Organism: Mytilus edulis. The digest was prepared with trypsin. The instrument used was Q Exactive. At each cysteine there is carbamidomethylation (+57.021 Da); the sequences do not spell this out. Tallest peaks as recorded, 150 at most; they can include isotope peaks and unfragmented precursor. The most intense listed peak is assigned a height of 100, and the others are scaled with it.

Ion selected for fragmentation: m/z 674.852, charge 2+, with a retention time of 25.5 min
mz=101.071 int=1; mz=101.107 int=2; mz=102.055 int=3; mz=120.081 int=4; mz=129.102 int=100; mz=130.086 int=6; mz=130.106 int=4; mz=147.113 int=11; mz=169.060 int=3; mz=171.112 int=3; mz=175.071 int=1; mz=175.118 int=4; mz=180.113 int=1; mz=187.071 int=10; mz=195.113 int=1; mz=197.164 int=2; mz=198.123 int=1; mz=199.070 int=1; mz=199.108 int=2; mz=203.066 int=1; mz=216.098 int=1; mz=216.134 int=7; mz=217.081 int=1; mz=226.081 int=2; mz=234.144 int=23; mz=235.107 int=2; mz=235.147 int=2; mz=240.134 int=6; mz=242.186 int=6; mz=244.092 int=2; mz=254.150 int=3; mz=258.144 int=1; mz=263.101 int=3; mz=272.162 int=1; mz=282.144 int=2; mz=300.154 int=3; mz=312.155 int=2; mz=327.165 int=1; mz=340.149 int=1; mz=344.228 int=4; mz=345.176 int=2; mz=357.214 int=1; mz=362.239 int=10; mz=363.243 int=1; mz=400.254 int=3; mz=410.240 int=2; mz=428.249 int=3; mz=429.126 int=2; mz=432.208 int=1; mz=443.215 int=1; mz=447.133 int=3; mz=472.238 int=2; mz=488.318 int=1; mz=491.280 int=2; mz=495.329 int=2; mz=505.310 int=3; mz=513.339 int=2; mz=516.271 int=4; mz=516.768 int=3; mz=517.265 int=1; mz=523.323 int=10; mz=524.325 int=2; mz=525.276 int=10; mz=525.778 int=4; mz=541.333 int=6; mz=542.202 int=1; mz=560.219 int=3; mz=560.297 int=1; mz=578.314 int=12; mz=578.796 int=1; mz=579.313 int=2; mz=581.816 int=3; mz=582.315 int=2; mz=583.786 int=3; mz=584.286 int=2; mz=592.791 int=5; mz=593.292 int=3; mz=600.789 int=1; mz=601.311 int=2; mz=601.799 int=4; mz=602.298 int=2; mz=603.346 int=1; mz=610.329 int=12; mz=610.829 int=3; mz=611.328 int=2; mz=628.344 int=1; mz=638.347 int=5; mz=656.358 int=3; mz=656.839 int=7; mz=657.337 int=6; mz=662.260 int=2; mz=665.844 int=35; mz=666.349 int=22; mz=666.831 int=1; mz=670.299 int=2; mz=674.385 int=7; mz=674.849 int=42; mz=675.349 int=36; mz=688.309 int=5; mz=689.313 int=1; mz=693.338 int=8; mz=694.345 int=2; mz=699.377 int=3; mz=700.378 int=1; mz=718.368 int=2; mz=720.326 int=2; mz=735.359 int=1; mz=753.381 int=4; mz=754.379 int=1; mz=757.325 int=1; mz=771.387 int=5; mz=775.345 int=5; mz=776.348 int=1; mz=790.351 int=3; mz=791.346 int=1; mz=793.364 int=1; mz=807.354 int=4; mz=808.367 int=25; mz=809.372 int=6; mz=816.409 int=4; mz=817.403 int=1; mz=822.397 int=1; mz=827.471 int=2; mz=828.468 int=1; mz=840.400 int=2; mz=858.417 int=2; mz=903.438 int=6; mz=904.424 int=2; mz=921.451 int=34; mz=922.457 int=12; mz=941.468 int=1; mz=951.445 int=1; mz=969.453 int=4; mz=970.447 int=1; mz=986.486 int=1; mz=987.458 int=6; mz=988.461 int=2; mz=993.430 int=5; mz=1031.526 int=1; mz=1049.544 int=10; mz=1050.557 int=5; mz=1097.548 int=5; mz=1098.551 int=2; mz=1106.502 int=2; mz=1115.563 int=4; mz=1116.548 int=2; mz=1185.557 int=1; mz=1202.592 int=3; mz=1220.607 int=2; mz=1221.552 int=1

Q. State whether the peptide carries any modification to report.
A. No, none to report.

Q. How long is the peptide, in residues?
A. Peptide length = 12 residues.

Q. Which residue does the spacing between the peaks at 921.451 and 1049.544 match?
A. Gap: 128.093 | Match: lysine (K) | Residue mass: 128.095

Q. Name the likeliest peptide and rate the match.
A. EGLKLDDSEKSK
Estimated confidence: 0.99

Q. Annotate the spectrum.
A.
- 101.107: imm(K)
- 102.055: a1
- 129.102: y1-H2O
- 130.086: y1-NH3
- 130.106: y1-H2O M+1
- 147.113: y1
- 169.060: b2-H2O
- 171.112: internal GL
- 175.071: internal DS-CO
- 187.071: b2
- 199.070: internal SE-H2O
- 203.066: internal DS
- 216.134: y2-H2O
- 217.081: internal SE
- 234.144: y2
- 235.147: y2 M+1
- 240.134: internal EK-H2O
- 242.186: internal LK
- 258.144: internal EK
- 272.162: a3
- 282.144: b3-H2O
- 300.154: b3
- 327.165: internal SEK-H2O
- 344.228: y3-H2O
- 345.176: internal SEK
- 357.214: internal KLD
- 362.239: y3
- 363.243: y3 M+1
- 400.254: a4
- 410.240: b4-H2O
- 428.249: b4
- 432.208: internal SEKS
- 447.133: internal DDSE
- 472.238: internal KLDD
- 491.280: y4
- 513.339: a5
- 516.271: y9-H2O²⁺
- 516.768: y9-H2O²⁺ M+1
- 517.265: y9-H2O²⁺ M+2
- 523.323: b5-H2O
- 524.325: b5-H2O M+1
- 525.276: y9²⁺
- 525.778: y9²⁺ M+1
- 541.333: b5
- 560.297: y5-H2O
- 578.314: y5
- 579.313: y5 M+1
- 581.816: y10²⁺
- 582.315: y10²⁺ M+1
- 592.791: b11-H2O²⁺
- 593.292: b11-H2O²⁺ M+1
- 601.799: b11²⁺
- 602.298: b11²⁺ M+1
- 610.329: y11²⁺
- 610.829: y11²⁺ M+1
- 611.328: y11²⁺ M+2
- 638.347: b6-H2O
- 656.358: b6
- 665.844: precursor-H2O²⁺
- 666.349: precursor-H2O²⁺ M+1
- 674.849: precursor²⁺
- 675.349: precursor²⁺ M+1
- 693.338: y6
- 694.345: y6 M+1
- 753.381: b7-H2O
- 754.379: b7-H2O M+1
- 771.387: b7
- 790.351: y7-H2O
- 808.367: y7
- 809.372: y7 M+1
- 840.400: b8-H2O
- 858.417: b8
- 903.438: y8-H2O
- 904.424: y8-NH3
- 921.451: y8
- 922.457: y8 M+1
- 969.453: b9-H2O
- 987.458: b9
- 988.461: b9 M+1
- 1031.526: y9-H2O
- 1049.544: y9
- 1050.557: y9 M+1
- 1097.548: b10-H2O
- 1098.551: b10-H2O M+1
- 1115.563: b10
- 1185.557: b11-NH3
- 1202.592: b11

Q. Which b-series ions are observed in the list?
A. b2, b3, b4, b5, b6, b7, b8, b9, b10 and b11.

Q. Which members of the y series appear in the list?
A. y1, y2, y3, y4, y5, y6, y7, y8, y9, y10 and y11.

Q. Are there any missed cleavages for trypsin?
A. Cleavage did not occur after K4 and K10; the total is 2.

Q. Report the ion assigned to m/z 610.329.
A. Assignment for m/z 610.329: y11²⁺, i.e. the last 11 residues (GLKLDDSEKSK), charge 2+.